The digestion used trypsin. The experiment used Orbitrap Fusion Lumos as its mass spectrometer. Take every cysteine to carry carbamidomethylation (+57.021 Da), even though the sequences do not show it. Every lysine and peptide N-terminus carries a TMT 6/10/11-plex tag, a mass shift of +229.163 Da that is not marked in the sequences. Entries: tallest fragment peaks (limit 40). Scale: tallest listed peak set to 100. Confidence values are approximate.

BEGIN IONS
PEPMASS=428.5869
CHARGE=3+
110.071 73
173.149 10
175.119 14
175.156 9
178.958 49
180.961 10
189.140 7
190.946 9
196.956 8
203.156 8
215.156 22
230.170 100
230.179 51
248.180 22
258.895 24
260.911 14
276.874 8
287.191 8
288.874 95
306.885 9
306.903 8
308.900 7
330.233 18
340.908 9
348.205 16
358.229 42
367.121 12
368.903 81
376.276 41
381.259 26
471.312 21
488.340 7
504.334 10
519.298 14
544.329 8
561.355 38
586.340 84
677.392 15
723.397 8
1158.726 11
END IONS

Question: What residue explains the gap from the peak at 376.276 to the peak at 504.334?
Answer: Observed difference: 128.058. Matching residue: glutamine (Q). Residue mass: 128.059.

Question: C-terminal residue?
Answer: Lysine, symbol K.

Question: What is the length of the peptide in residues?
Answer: It contains 7 residues.

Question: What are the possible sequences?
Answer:
* QLDHGQK (prob. 99%)

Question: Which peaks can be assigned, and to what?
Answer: 376.276 (y1) | 504.334 (y2) | 561.355 (y3) | 358.229 (b1) | 471.312 (b2) | 586.340 (b3) | 723.397 (b4) | 544.329 (y3-NH3) | 330.233 (a1) | 110.071 (imm H) | 230.170 (cleaved tag)